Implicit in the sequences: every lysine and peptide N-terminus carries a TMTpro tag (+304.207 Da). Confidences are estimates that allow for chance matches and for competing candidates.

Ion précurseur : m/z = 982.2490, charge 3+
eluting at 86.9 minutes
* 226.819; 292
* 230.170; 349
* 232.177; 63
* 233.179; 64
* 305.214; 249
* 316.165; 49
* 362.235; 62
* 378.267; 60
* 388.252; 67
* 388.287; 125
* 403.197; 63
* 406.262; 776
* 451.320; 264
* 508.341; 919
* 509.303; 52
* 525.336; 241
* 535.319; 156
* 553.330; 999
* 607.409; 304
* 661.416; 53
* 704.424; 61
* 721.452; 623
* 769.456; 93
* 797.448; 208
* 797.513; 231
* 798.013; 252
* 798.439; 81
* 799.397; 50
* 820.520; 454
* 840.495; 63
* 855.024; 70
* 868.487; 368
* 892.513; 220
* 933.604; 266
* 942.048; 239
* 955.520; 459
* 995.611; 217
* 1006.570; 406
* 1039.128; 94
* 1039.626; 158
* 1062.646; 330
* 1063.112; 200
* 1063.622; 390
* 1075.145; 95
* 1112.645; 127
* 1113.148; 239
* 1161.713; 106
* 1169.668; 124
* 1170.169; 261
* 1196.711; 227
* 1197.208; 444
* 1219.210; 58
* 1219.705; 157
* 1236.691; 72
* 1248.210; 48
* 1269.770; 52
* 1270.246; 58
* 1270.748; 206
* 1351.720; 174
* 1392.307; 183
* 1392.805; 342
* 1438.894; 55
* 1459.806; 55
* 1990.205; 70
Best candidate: TFPFASPALDKVEIVNVGK
Assignment confidence: 65%
Could also be: TFPFASPALDKVELVNVGK (prob. 35%)
Measured neutral mass: 2943.725 Da
Interpreted peaks, assuming the first:
* 226.819; 292 <n/a>
* 230.170; 349 <n/a>
* 232.177; 63 <n/a>
* 233.179; 64 <n/a>
* 305.214; 249 <intact tag>
* 316.165; 49 <int(PFA)>
* 362.235; 62 <n/a>
* 378.267; 60 <a1>
* 388.252; 67 <n/a>
* 388.287; 125 <n/a>
* 403.197; 63 <int(PFAS)>
* 406.262; 776 <b1>
* 451.320; 264 <y1>
* 508.341; 919 <y2>
* 509.303; 52 <n/a>
* 525.336; 241 <a2>
* 535.319; 156 <b2-H2O>
* 553.330; 999 <b2>
* 607.409; 304 <y3>
* 661.416; 53 <int(LDK)>
* 704.424; 61 <y4-NH3>
* 721.452; 623 <y4>
* 769.456; 93 <a4>
* 797.448; 208 <b4>
* 797.513; 231 <y9++>
* 798.013; 252 <y9++ isotope>
* 798.439; 81 <n/a>
* 799.397; 50 <n/a>
* 820.520; 454 <y5>
* 840.495; 63 <a5>
* 855.024; 70 <y10++>
* 868.487; 368 <b5>
* 892.513; 220 <b11++>
* 933.604; 266 <y6>
* 942.048; 239 <b12++>
* 955.520; 459 <b6>
* 995.611; 217 <y13++>
* 1006.570; 406 <b13++>
* 1039.128; 94 <y14++>
* 1039.626; 158 <y14++ isotope>
* 1062.646; 330 <y7>
* 1063.112; 200 <b14++>
* 1063.622; 390 <b14++ isotope>
* 1075.145; 95 <n/a>
* 1112.645; 127 <b15++>
* 1113.148; 239 <b15++ isotope>
* 1161.713; 106 <y8>
* 1169.668; 124 <b16++>
* 1170.169; 261 <b16++ isotope>
* 1196.711; 227 <y17++>
* 1197.208; 444 <y17++ isotope>
* 1219.210; 58 <b17++>
* 1219.705; 157 <b17++ isotope>
* 1236.691; 72 <b9>
* 1248.210; 48 <n/a>
* 1269.770; 52 <n/a>
* 1270.246; 58 <y18++>
* 1270.748; 206 <n/a>
* 1351.720; 174 <b10>
* 1392.307; 183 <n/a>
* 1392.805; 342 <n/a>
* 1438.894; 55 <n/a>
* 1459.806; 55 <n/a>
* 1990.205; 70 <y13>

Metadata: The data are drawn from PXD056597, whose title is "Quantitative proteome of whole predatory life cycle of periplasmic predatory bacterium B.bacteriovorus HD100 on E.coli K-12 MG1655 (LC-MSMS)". This sample is of Bdellovibrio bacteriovorus HD100 origin. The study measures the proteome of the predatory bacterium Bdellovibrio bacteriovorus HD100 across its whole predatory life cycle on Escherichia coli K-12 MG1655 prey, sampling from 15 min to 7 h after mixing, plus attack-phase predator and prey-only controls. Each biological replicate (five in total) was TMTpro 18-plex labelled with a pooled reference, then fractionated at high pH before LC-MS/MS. Cleavage enzyme: trypsin. The mass spectrometer was Orbitrap Fusion Lumos.